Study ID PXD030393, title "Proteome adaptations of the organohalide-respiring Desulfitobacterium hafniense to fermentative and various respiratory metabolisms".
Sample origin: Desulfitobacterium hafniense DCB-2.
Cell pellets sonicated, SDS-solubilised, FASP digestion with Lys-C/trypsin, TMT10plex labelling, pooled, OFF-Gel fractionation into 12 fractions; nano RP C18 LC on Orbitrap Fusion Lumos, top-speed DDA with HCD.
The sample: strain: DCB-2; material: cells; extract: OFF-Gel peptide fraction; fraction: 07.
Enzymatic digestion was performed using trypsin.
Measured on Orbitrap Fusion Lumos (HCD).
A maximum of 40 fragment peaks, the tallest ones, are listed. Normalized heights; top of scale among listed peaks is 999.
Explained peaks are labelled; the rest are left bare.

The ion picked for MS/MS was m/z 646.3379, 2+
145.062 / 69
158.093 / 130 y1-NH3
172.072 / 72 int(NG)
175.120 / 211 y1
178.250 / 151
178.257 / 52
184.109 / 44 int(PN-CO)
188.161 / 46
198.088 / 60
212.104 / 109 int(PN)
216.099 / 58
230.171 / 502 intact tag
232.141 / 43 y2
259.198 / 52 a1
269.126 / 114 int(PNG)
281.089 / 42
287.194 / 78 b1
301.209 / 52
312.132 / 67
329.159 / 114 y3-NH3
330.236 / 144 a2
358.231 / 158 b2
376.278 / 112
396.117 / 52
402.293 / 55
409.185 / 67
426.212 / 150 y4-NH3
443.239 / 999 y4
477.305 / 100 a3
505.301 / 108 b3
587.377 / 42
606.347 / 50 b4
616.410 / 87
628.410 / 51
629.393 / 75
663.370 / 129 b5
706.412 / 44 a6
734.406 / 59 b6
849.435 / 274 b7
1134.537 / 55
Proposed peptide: (+229.16)-GAFTGADPNGR [almost certain, 99%]
Mass error: +7.2 ppm
Share of listed intensity explained: 76%
Backbone bonds with an ion: 9 of 10
Protein's organism: Desulfitobacterium hafniense
Precursor neutral mass: 1290.661 Da
Residues the ladder does not order: P8-N9